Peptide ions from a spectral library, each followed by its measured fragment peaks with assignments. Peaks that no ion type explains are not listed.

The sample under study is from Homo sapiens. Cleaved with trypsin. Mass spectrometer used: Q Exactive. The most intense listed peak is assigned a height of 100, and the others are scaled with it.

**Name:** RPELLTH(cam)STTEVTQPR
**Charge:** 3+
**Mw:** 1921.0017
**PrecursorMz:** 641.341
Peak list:
(1018.514,90) "y9"
(931.483,68) "y8"
(874.451,6) "b15 2+"
(830.438,48) "y7"
(817.414,9) "b14-NH3 2+"
(729.393,28) "y6"
(710.419,67) "b6"
(702.371,5) "b12-H2O 2+"
(692.409,29) "b6-H2O"
(682.424,16) "a6"
(662.335,17) "b11 2+ isotope"
(661.833,17) "b11 2+"
(652.837,10) "b11-H2O 2+"
(635.338,67) "prec-H2O 3+"
(609.371,22) "b5"
(606.802,11) "y10 2+"
(600.348,30) "y5"
(597.798,9) "y10-H2O 2+"
(588.802,6) "b10-NH3 2+"
(588.312,8) "b10-H2O 2+"
(581.375,10) "a5"
(546.793,16) "b9 2+"
(537.786,22) "b9-H2O 2+"
(501.277,24) "y4"
(496.272,42) "b8 2+"
(487.266,18) "b8-H2O 2+"
(452.757,100) "b7 2+"
(443.747,20) "b7-H2O 2+"
(400.228,9) "y3"
(272.171,21) "y2"
(255.145,41) "y2-NH3"
(254.163,18) "b2"
(175.119,33) "y1"
(158.093,14) "y1-NH3"
(112.087,17) "R-NH3 immonium"
(110.071,37) "H immonium"
(102.055,17) "E immonium"
Chance of being right: 90%

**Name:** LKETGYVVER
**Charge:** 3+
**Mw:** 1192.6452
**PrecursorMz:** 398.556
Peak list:
(823.420,3) "y7"
(722.378,2) "y6"
(692.360,11) "b6"
(665.359,5) "y5"
(529.296,6) "b5"
(512.276,2) "b5-NH3"
(511.283,2) "b5-H2O"
(502.297,38) "y4"
(451.182,3) "internal ETGY"
(416.212,4) "internal KETG"
(403.229,98) "y3"
(386.202,6) "y3-NH3"
(385.217,2) "y3-H2O"
(371.232,4) "b3"
(353.218,2) "b3-H2O"
(324.175,2) "y5-H2O 2+"
(322.137,4) "internal TGY"
(320.159,2) "internal GYV"
(304.160,43) "y2"
(287.134,10) "y2-NH3"
(251.652,2) "y4 2+"
(231.097,2) "internal ET"
(202.119,6) "y3 2+"
(175.119,79) "y1"
(158.092,8) "y1-NH3"
(157.109,2) "y1-H2O"
(136.076,100) "Y immonium"
(112.087,2) "R-NH3 immonium"
(102.055,8) "E immonium"
Chance of being right: 99%